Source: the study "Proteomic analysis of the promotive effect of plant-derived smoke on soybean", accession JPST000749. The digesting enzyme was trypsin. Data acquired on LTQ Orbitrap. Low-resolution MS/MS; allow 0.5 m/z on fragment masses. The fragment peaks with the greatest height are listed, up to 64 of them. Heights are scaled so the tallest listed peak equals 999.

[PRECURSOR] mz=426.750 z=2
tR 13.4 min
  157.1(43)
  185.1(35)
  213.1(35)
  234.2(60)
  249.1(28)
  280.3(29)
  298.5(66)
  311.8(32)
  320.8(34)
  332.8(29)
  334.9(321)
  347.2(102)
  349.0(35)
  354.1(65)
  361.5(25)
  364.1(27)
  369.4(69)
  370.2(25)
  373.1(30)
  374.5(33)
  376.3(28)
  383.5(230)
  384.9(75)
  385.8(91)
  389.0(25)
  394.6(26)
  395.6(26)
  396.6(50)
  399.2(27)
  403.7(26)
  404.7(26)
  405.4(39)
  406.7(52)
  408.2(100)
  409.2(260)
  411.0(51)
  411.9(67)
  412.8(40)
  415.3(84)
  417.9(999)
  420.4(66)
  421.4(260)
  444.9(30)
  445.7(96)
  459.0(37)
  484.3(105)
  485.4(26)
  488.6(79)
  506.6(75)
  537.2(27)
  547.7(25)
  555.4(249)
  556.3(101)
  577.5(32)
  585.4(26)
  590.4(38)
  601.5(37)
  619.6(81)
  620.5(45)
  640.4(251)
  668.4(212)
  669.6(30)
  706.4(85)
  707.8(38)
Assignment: SPIAHISK
Estimated confidence: tentative
Runners-up: SPIAHLSK - tentative
The I/L forms fit the peaks equally well.
Observed mass: 851.485 Da
Labelled peaks, assuming the first: 157.1 a2+; 185.1 b2+; 234.2 y2+; 280.3 b3-H2O+; 334.9 y6++; 347.2 y3+; 383.5 y7++; 417.9 prec-H2O++; 484.3 y4+; 485.4 y4+ isotope; 555.4 y5+; 556.3 y5+ isotope; 619.6 b6+; 668.4 y6+; 669.6 y6+ isotope; 706.4 b7+